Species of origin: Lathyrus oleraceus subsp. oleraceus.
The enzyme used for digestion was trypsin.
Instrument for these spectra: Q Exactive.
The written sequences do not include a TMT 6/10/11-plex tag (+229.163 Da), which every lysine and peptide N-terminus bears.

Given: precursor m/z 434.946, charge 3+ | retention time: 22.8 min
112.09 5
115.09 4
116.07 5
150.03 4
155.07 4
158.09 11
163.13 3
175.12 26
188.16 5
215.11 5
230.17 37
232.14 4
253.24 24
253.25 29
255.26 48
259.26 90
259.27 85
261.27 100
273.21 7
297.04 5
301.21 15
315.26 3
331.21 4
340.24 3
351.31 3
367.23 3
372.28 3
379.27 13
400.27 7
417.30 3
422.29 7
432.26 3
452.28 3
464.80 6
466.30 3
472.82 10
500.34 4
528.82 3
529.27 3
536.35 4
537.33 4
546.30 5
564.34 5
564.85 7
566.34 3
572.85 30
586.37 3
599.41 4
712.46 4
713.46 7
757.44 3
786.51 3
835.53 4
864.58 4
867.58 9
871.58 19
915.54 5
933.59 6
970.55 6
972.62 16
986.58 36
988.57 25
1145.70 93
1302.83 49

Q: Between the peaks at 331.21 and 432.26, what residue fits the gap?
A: That is a gap of 101.05, so it matches threonine (T) (residue mass 101.05).

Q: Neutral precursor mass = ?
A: Neutral mass: 1301.816 Da; formula: (m/z − 1.00728) × 3.

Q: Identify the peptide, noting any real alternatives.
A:
* AVKNTVGR | 99%

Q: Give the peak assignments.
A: 112.09 immonium R-NH3, 158.09 y(1)-NH3, 175.12 y(1), 215.11 y(2)-NH3, 230.17 intact tag, 232.14 y(2), 273.21 a(1), 301.21 b(1), 331.21 y(3), 372.28 a(2), 379.27 b(3)^2, 400.27 b(2), 432.26 y(4), 452.28 y(6)^2, 529.27 y(5)-NH3, 536.35 b(6)^2, 546.30 y(5), 871.58 b(4), 972.62 b(5), 1302.83 precursor

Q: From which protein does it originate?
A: Lectin (LECA, P02867, Pisum sativum), residues 66 to 73 (other genes whose proteins hold it: 3).

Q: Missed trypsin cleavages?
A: 1 found, after K3.